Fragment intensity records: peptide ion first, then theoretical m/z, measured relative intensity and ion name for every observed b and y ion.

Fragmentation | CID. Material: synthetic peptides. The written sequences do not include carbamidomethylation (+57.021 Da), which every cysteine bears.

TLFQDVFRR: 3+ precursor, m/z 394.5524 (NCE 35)
166.114 / 1% y2++
175.119 / 1% y1
215.139 / 42% b2
239.648 / 1% y3++
289.182 / 10% y4++
331.220 / 1% y2
346.696 / 2% y5++
362.207 / 2% b3
410.725 / 14% y6++
478.288 / 1% y3
484.259 / 100% y7++
490.266 / 1% b4
504.269 / 1% b8++
540.801 / 11% y8++
577.357 / 1% y4
605.293 / 1% b5
692.384 / 1% y5
704.361 / 1% b6

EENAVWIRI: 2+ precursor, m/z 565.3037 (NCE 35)
259.092 / 2% b2
288.203 / 26% y2
294.187 / 1% y4++
373.135 / 2% b3
379.240 / 1% y6++
401.287 / 26% y3
436.261 / 2% y7++
444.173 / 7% b4
499.756 / 17% b8++
543.241 / 22% b5
587.366 / 100% y4
686.435 / 27% y5
729.320 / 4% b6
757.472 / 4% y6
842.404 / 5% b7
871.515 / 7% y7
998.505 / 1% b8
1000.557 / 1% y8

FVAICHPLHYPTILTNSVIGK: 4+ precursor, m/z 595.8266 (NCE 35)
204.134 / 7% y2
208.647 / 1% y4++
247.144 / 44% b2
252.163 / 1% y5++
309.184 / 3% y6++
317.218 / 11% y3
318.181 / 8% b3
359.708 / 11% y7++
413.207 / 1% b7++
413.543 / 1% b10+++
416.250 / 35% y8++
416.287 / 35% y4
431.265 / 3% b4
445.894 / 2% b11+++
469.749 / 1% b8++
472.792 / 3% y9++
479.576 / 10% b12+++
481.605 / 2% y13+++
503.319 / 21% y5
519.300 / 2% y14+++
523.316 / 1% y10++
538.279 / 6% b9++
551.651 / 4% y15+++
554.966 / 31% b14+++
571.843 / 15% y11++
588.648 / 5% b15+++
617.362 / 50% y6
619.811 / 10% b10++
653.374 / 4% y12++
668.337 / 2% b11++
688.696 / 30% b18+++
712.054 / 1% y19+++
718.409 / 100% y7
718.861 / 100% b12++
721.904 / 3% y13++
726.391 / 12% b19+++
728.355 / 5% b6
745.398 / 27% b20+++
778.446 / 3% y14++
826.972 / 5% y15++
831.945 / 61% b14++
938.492 / 1% b8
944.578 / 4% y9
975.517 / 5% y17++
1045.625 / 1% y10
1075.551 / 1% b9
1089.082 / 1% b19++
1117.593 / 1% b20++
1142.678 / 2% y11
1238.614 / 1% b10
1305.741 / 1% y12
1549.798 / 1% b13

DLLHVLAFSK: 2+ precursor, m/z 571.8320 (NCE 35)
229.118 / 20% b2
234.145 / 14% y2
283.171 / 1% y5++
342.202 / 5% b3
346.211 / 1% b6++
381.213 / 17% y3
401.235 / 100% y7++
452.250 / 27% y4
455.263 / 1% b8++
457.777 / 87% y8++
479.261 / 35% b4
498.779 / 1% b9++
565.334 / 34% y5
578.330 / 22% b5
664.403 / 83% y6
691.414 / 18% b6
762.451 / 21% b7
801.462 / 94% y7
909.519 / 18% b8
914.546 / 24% y8
996.551 / 8% b9
1027.630 / 1% y9

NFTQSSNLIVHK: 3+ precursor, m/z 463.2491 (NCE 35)
147.113 / 1% y1
192.124 / 1% y3++
248.666 / 1% y4++
262.119 / 17% b2
284.172 / 1% y2
305.208 / 1% y5++
363.166 / 3% b3
383.240 / 4% y3
405.745 / 2% y7++
449.261 / 8% y8++
491.225 / 1% b4
496.324 / 3% y4
513.291 / 17% y9++
563.814 / 100% y10++
578.257 / 1% b5
609.408 / 1% y5
621.317 / 1% b11++
637.349 / 11% y11++
665.289 / 5% b6
723.451 / 1% y6
779.332 / 1% b7
810.483 / 1% y7
892.416 / 1% b8
897.515 / 1% y8

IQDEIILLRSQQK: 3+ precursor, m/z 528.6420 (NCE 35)
202.119 / 1% y3++
242.150 / 6% b2
275.171 / 1% y2
323.685 / 1% y5++
357.177 / 1% b3
380.227 / 1% y6++
403.230 / 1% y3
436.769 / 2% y7++
486.219 / 1% b4
490.262 / 1% y4
493.311 / 3% y8++
547.832 / 1% b9++
549.853 / 3% y9++
599.304 / 1% b5
614.375 / 6% y10++
646.363 / 1% y5
655.377 / 1% b11++
671.888 / 100% y11++
712.388 / 1% b6
719.407 / 1% b12++
735.917 / 27% y12++
759.447 / 1% y6
825.472 / 1% b7
872.531 / 1% y7
938.556 / 1% b8
985.615 / 1% y8
1094.657 / 1% b9
1098.699 / 1% y9
1181.689 / 1% b10
1309.747 / 1% b11

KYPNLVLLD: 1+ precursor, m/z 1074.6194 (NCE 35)
360.213 / 1% y3
389.218 / 1% b3
459.281 / 1% y4
503.261 / 2% b4
572.365 / 1% y5
616.345 / 7% b5
686.408 / 1% y6
715.414 / 29% b6
783.461 / 38% y7
828.498 / 43% b7
941.582 / 100% b8
946.524 / 16% y8

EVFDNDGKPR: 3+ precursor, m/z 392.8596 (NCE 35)
136.589 / 1% y2++
175.119 / 1% y1
200.637 / 1% y3++
229.118 / 5% b2
229.148 / 5% y4++
272.172 / 5% y2
286.661 / 8% y5++
343.683 / 46% y6++
376.187 / 2% b3
400.267 / 1% y3
401.196 / 86% y7++
453.204 / 1% b8++
457.288 / 1% y4
474.730 / 100% y8++
491.214 / 1% b4
501.730 / 1% b9++
572.315 / 1% y5
686.358 / 1% y6
720.284 / 1% b6
801.385 / 1% y7